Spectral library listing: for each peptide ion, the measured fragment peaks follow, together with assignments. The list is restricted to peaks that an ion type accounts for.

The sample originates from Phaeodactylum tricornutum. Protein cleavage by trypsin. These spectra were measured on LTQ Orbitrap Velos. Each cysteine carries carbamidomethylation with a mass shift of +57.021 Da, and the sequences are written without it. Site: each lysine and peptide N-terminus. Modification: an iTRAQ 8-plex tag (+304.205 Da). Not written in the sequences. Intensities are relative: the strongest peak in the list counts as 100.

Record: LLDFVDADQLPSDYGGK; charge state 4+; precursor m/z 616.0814
136.076	61 "imm(Y)",
187.071	11 "int. DA",
244.093	26 "int. DQ",
254.672	9 "y2²⁺",
282.109	12 "int. PSD-H2O",
300.119	32 "int. PSD",
302.098	11 "int. DAD",
305.210	15 "tag ion",
315.130	13 "int. ADQ",
418.293	41 "b1",
430.157	19 "int. DADQ",
451.315	29 "y1",
508.337	36 "y2",
514.270	57 "y7²⁺",
531.378	19 "b2",
565.358	77 "y3",
570.813	9 "y8²⁺",
646.404	100 "b3",
728.419	22 "y4",
793.473	79 "b4",
843.450	13 "y5",
892.541	24 "b5",
930.480	15 "y6",
1007.571	20 "b6",
1009.524	9 "y7-H2O",
1027.534	83 "y7",
1193.628	10 "b8",
1321.690	12 "b9",
1434.776	10 "b10"
Reliability: 99%

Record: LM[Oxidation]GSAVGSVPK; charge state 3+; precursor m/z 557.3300
157.097	7 "int. VG",
274.688	44 "y2²⁺",
305.210	11 "tag ion",
418.294	12 "b1",
451.314	42 "y1",
548.368	100 "y2",
709.384	12 "b4",
780.418	39 "b5",
879.490	10 "b6",
1005.531	26 "b8-H2O",
1023.538	12 "b8"
Reliability: 99%

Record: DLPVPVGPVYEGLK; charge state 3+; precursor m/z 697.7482
136.076	46 "imm(Y)",
155.082	16 "int. GP",
169.133	36 "int. PV-CO",
197.128	15 "int. PV",
254.149	35 "int. PVG",
305.208	18 "tag ion",
420.236	21 "b1",
451.315	100 "y1",
533.321	42 "b2",
564.398	18 "y2",
621.420	65 "y3",
630.371	15 "b3",
701.449	21 "a4",
729.441	100 "b4",
750.465	30 "y4",
913.526	44 "y5",
925.561	31 "b6",
982.583	44 "b7",
1166.662	13 "y8",
1178.693	12 "b9"
Reliability: 99%

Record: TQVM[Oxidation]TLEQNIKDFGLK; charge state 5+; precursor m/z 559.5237
101.071	9 "imm(Q)",
282.703	7 "y2²⁺",
305.209	22 "tag ion",
406.256	11 "b1",
451.314	100 "y1",
534.314	43 "b2",
548.330	25 "int. KD",
564.397	22 "y2",
621.420	56 "y3",
633.382	28 "b3",
658.410	67 "y6²⁺",
714.953	8 "y7²⁺",
768.490	16 "y4",
775.458	8 "int. NIKD",
780.415	14 "b4",
881.464	17 "b5",
883.514	26 "y5",
994.550	13 "b6",
1123.590	11 "b7"
Reliability: 99%

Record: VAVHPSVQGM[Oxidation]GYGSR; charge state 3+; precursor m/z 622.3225
110.071	96 "imm(H)",
157.097	31 "int. PS-CO",
160.088	19 "y3²⁺",
175.119	12 "y1",
185.092	16 "int. PS",
305.210	13 "tag ion",
356.225	33 "b4²⁺",
404.277	29 "b1",
439.262	20 "b6-H2O²⁺",
448.267	19 "b6²⁺",
475.315	67 "b2",
488.796	10 "b7-H2O²⁺",
545.766	25 "y11-CH4SO²⁺",
546.388	14 "a3",
574.383	100 "b3",
577.766	29 "y11²⁺",
600.990	33 "parent-CH4SO³⁺",
679.313	23 "y7-CH4SO",
683.446	22 "a4",
711.443	41 "b4",
743.314	18 "y7",
807.372	29 "y8-CH4SO",
871.371	19 "y8",
906.443	15 "y9-CH4SO",
970.444	11 "y9",
993.473	20 "y10-CH4SO",
1057.468	13 "y10",
1090.526	46 "y11-CH4SO",
1154.526	28 "y11"
Reliability: 99%

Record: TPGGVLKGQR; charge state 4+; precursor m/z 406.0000
155.081	7 "int. PG",
157.097	8 "int. GV",
175.119	15 "y1",
212.103	5 "int. PGG",
305.210	10 "tag ion",
311.171	6 "int. PGGV",
360.198	9 "y3",
396.754	12 "y4²⁺",
453.294	23 "y5²⁺",
531.338	30 "y7²⁺",
559.849	100 "y8²⁺",
608.375	17 "y9²⁺"
Reliability: 90%